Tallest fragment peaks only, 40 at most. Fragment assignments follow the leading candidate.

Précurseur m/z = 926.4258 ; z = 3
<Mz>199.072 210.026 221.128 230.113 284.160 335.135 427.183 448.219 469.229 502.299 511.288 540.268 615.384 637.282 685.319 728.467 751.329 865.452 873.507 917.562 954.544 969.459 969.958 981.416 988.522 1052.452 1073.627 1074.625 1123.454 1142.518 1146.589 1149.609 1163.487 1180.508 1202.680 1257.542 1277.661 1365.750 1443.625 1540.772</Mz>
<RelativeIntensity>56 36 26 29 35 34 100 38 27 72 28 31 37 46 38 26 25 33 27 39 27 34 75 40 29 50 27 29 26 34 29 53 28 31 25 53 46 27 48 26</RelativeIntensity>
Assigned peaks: 1257.542: y11; 1443.625: y12; 685.319: y5; 1142.518: y10; 221.128: a2
Rank 1: TFQDALAGC[Carbamidomethyl]GTVIWN[Deamidated]GPM[Oxidation]GVFEFDK [tentative]
Observed mass: 2776.256 Da

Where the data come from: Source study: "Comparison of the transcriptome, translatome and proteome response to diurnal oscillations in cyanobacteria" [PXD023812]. The analysed material came from Synechocystis sp. PCC 6803 substr. GT-I. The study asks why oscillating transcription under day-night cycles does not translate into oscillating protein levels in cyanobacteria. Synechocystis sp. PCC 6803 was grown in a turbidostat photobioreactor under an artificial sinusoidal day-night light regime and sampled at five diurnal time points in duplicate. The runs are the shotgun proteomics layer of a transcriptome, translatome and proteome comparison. Conditions of this sample: strain: PCC 6803 substrain GT-I; material: cells; medium: BG-11; setting: turbidostat photobioreactor, artificial day-night light regime, 7% CO2. The protease here was trypsin. Instrument and fragmentation method: Q Exactive HF, HCD.